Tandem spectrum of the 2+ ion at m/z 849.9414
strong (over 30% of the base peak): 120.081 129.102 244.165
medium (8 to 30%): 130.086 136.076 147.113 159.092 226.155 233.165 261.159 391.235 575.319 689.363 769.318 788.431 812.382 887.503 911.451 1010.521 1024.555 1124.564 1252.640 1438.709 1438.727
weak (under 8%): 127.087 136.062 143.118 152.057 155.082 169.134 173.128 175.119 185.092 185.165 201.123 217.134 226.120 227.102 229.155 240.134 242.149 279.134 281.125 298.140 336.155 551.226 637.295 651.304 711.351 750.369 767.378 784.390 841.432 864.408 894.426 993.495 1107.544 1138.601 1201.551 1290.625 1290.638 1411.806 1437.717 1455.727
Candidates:
1. FLWNNHVVNPSFPK 0.99
Calculated mass: 1697.8678 Da; Precursor error: +0.3 ppm; Share of listed intensity explained: 74%; From protein: Inactive pancreatic lipase-related protein 1 (Pnliprp1, Q5BKQ4); Residues: 418-431; Stretches of unproven order: F1-L2, P10-S11
What each peak is: 120.08 = imm F | 129.10 = y1-H2O | 130.09 = y1-NH3 | 147.11 = y1 | 159.09 = imm W | 185.09 = int. PS | 226.16 = y2-H2O | 233.17 = a2 | 244.17 = y2 | 261.16 = b2 | 391.24 = y3 | 575.32 = y5 | 689.36 = y6 | 711.35 = y12-NH3++ | 784.39 = a6 | 788.43 = y7 | 812.38 = b6 | 841.43 = parent-NH3++ | 887.50 = y8 | 894.43 = b7-NH3 | 911.45 = b7 | 993.50 = b8-NH3 | 1010.52 = b8 | 1024.56 = y9 | 1107.54 = b9-NH3 | 1124.56 = b9 | 1138.60 = y10 | 1252.64 = y11 | 1290.64 = b11-H2O | 1437.72 = b12-H2O | 1438.73 = y12 | 1455.73 = b12

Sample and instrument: Sample from Mus musculus. Conditions of this sample: strain: NOD; material: pancreatic islets. Digestion: trypsin. Measurements were performed with timsTOF as the instrument. Fragment peaks have been charge-reduced to 1+ wherever their charge could be determined.